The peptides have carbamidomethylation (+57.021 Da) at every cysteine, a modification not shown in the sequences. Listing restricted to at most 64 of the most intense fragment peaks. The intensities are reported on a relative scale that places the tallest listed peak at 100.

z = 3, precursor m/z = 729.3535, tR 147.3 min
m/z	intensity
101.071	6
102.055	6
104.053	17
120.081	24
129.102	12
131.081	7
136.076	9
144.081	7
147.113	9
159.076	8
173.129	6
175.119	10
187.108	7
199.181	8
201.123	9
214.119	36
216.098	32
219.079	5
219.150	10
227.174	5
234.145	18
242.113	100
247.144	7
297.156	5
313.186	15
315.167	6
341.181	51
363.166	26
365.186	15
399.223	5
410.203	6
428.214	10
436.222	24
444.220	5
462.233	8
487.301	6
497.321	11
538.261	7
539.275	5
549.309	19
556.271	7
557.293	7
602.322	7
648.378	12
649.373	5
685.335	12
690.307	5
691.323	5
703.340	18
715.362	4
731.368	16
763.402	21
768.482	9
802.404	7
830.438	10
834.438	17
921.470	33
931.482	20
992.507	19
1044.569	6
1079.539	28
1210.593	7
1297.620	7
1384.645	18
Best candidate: [+27.9949]-NVVSQFVSSMSASADVLAMSK (confidence 0.85) or something else (confidence 0.15)
Precursor mass error: -0.4 ppm | Intensity explained: 79% | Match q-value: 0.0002 | Protein match: Cytochrome b-c1 complex subunit Rieske, mitochondrial (Uqcrfs1, Q9CR68) | Residues: 131-151 | Protein's organism: Mus musculus | Measured neutral mass: 2185.039 Da
Annotated peaks:
101.071	6	imm Q
102.055	6	unassigned
104.053	17	imm M
120.081	24	imm F
129.102	12	y_1-H2O
131.081	7	internal SA-CO
136.076	9	unassigned
144.081	7	unassigned
147.113	9	y_1
159.076	8	internal SA
173.129	6	unassigned
175.119	10	unassigned
187.108	7	internal VS
199.181	8	unassigned
201.123	9	unassigned
214.119	36	a_2
216.098	32	internal SQ
219.079	5	internal SM
219.150	10	internal FV-CO
227.174	5	unassigned
234.145	18	y_2
242.113	100	b_2
247.144	7	internal FV
297.156	5	internal VSQ-H2O
313.186	15	a_3
315.167	6	internal VSQ
341.181	51	b_3
363.166	26	internal SQF
365.186	15	y_3
399.223	5	internal ADVL
410.203	6	b_4-H2O
428.214	10	b_4
436.222	24	y_4
444.220	5	unassigned
462.233	8	internal VSQF
487.301	6	unassigned
497.321	11	unassigned
538.261	7	b_5-H2O
539.275	5	unassigned
549.309	19	y_5
556.271	7	b_5
557.293	7	unassigned
602.322	7	unassigned
648.378	12	y_6
649.373	5	unassigned
685.335	12	b_6-H2O
690.307	5	unassigned
691.323	5	unassigned
703.340	18	b_6
715.362	4	unassigned
731.368	16	unassigned
763.402	21	y_7
768.482	9	unassigned
802.404	7	b_7
830.438	10	unassigned
834.438	17	y_8
921.470	33	y_9
931.482	20	unassigned
992.507	19	y_10
1044.569	6	unassigned
1079.539	28	y_11
1210.593	7	unassigned
1297.620	7	y_13
1384.645	18	y_14

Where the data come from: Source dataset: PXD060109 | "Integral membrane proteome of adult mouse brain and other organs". Source species: Mus musculus. Sample details: genotype: wild type; material: skeletal muscle; extract: integral membrane fraction (carbonate-extracted); time: adult. Digestion was done with trypsin.